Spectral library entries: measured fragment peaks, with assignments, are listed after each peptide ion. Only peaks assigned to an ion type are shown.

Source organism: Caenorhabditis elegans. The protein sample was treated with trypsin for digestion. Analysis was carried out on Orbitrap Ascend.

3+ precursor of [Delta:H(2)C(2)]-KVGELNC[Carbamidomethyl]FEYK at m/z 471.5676
120.0807 569 (imm F)
129.1021 1000 (y1-H2O)
130.0862 500 (y1-NH3)
136.0756 319 (imm Y)
147.1127 760 (y1)
155.1178 363 (b1)
310.1759 688 (y2)
421.2076 580 (y3-H2O)
439.2180 358 (y3)
440.2506 737 (b4)
553.3347 477 (b5)
586.2867 755 (y4)
667.3771 239 (b6)
746.3171 730 (y5)
843.3361 300 (y6-NH3)
860.3607 216 (y6)
Reliability: strong, 90%

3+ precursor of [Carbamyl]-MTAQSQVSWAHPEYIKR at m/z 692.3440
110.0711 133 (imm H)
175.1189 295 (y1)
216.0982 131 (QS internal)
248.1064 484 (a2)
258.0909 151 (b2-H2O)
276.1011 345 (b2)
329.1277 239 (b3-H2O)
347.1388 131 (b3)
403.2324 83 (y6++)
475.1966 115 (b4)
643.8343 270 (y10++)
686.3369 174 (precursor-H2O+++)
748.8915 81 (y12-NH3++)
757.3987 102 (y12++)
757.8989 107 (y12++ isotope)
800.9145 614 (y13++)
805.4565 835 (y6)
864.9449 319 (y14++)
891.4539 88 (y15-H2O++)
900.4635 1000 (y15++)
942.5159 270 (y7)
950.9868 262 (y16++)
1013.5582 229 (y8)
1199.6327 123 (y9)
1286.6708 237 (y10)
Reliability: strong, 90%